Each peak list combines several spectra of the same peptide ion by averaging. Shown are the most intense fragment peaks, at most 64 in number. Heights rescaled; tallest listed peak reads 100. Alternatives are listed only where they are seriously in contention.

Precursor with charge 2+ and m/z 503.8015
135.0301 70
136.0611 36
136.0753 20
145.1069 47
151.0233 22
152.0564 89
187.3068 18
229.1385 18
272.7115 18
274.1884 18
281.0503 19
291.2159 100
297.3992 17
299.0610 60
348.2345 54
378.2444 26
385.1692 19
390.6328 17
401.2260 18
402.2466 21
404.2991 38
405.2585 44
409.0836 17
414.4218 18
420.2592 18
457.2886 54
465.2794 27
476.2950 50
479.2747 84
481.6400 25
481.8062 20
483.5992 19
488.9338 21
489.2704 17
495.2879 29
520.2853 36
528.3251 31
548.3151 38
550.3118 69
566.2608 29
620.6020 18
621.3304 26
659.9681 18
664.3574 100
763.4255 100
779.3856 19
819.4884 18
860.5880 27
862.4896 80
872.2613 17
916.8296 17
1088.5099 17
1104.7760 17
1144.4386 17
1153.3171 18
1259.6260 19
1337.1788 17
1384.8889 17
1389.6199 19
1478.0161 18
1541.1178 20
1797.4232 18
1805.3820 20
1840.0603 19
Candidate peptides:
  (+144.10)-VVNAMGK(+144.10)	0.99
Mods: an iTRAQ 4-plex tag on the N-terminus and an iTRAQ 4-plex tag on K7
Formula: C38[13C]6H79N11[15N]2O11S
Calculated mass: 1005.5885 Da
Explained intensity: 33%
Residues the ladder does not order: none
Peak identities: 145.11 whole tag, 274.19 y1-NH3, 291.22 y1, 348.23 y2, 457.29 b3, 479.27 y3, 495.29 p-NH3++, 528.33 b4, 550.31 y4, 664.36 y5, 763.43 y6

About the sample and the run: Sample source (organism): Plasmodium falciparum. The peptide ions were fragmented by HCD.